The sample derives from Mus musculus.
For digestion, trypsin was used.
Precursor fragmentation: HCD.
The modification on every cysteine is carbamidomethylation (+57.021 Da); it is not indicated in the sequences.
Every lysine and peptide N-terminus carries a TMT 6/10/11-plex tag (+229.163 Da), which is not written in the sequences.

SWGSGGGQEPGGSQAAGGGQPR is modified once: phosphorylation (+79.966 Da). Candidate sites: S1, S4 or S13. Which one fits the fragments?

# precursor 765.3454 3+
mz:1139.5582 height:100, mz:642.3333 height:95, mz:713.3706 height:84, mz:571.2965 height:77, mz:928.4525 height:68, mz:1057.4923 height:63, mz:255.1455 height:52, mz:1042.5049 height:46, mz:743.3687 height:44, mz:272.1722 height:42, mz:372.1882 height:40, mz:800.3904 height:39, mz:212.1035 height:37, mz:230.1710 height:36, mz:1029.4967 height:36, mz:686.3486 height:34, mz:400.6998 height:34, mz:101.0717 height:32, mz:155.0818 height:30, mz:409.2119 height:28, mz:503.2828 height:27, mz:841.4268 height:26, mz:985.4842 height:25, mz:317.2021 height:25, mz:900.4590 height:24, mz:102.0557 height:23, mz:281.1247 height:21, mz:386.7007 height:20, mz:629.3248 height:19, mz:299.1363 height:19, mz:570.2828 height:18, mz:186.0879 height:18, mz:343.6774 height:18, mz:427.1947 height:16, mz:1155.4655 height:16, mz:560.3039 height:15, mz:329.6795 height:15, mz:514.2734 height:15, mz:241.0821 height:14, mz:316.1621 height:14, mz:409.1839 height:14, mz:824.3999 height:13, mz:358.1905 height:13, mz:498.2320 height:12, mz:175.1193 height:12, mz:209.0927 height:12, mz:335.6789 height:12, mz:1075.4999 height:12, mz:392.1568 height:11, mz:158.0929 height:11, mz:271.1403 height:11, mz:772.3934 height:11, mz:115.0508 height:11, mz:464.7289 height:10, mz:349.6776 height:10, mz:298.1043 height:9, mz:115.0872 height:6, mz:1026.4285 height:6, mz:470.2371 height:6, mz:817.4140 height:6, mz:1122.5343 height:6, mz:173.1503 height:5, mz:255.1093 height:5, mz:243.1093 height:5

The modification is assigned to S4: SWGS[+79.9663]GGGQEPGGSQAAGGGQPR. Modification at S4 explains b1 at 317.2021, b2 at 503.2828 and b3 at 560.3039; modification at S1 does not. y11 at 985.4842, y12 at 1042.5049 and y13 at 1139.5582 can be explained by S4 but not by S13.

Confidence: very strong, 99%
What each peak is: y13 (1139.5582), y7 (642.3333), y8 (713.3706), y6 (571.2965), y10 (928.4525), b9-H3PO4 (1057.4923), y2-NH3 (255.1455), y12 (1042.5049), b6-H3PO4 (743.3687), y2 (272.1722), b7-H3PO4 (800.3904), int. PGG (212.1035), intact tag (230.1710), b5-H3PO4 (686.3486), imm Q (101.0717), int. PG (155.0818), b2 (503.2828), y9 (841.4268), y11 (985.4842), b1 (317.2021), imm E (102.0557), b4-H3PO4 (629.3248), int. PGGS (299.1363), y13^2+ (570.2828), int. GQ (186.0879), int. PGGSQ (427.1947), b9 (1155.4655), b3 (560.3039), y5 (514.2734), y9-NH3 (824.3999), int. PGGSQA (498.2320), y1 (175.1193), y1-NH3 (158.0929), int. QAA (271.1403), int. GG (115.0508), b8 (1026.4285), y13-NH3 (1122.5343), int. GGQ (243.1093)